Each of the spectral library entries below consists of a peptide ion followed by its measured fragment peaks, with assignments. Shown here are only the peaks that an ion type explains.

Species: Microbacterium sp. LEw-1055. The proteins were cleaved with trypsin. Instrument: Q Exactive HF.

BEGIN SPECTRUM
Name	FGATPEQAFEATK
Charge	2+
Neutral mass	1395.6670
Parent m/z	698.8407
Product m/z,abundance,Ion
101.0713,5,Q immonium
120.0810,100,F immonium
129.0658,5,internal GA
129.1024,21,y1-H2O
130.0861,10,y1-NH3
145.0970,12,internal AT-CO
147.1131,9,y1
173.0916,17,internal AT
177.1023,15,a2
199.1071,14,internal TP
205.0972,90,b2
212.1032,20,internal GAT-H2O
227.1031,21,internal PE
230.1132,15,internal GAT
248.1600,12,y2
276.1346,39,b3
319.1972,9,y3
355.1613,24,internal PEQ
359.1711,12,b4-H2O
426.1968,6,internal PEQA
448.2419,5,y4
595.3064,13,y5
666.3380,5,y6
794.4033,10,y7
923.4417,6,y8
1020.4941,34,y9
END SPECTRUM
Probability: 99%

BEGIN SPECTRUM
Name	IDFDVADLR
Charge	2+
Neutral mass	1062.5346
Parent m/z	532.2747
Product m/z,abundance,Ion
86.0970,100,L/I immonium
120.0808,40,F immonium
175.1192,22,y1
201.1234,10,a2
229.1187,6,b2
263.1012,8,internal DF
288.2025,55,y2
474.2659,7,y4
573.3311,6,y5
835.4361,16,y7
950.4510,7,y8
END SPECTRUM
Probability: 99%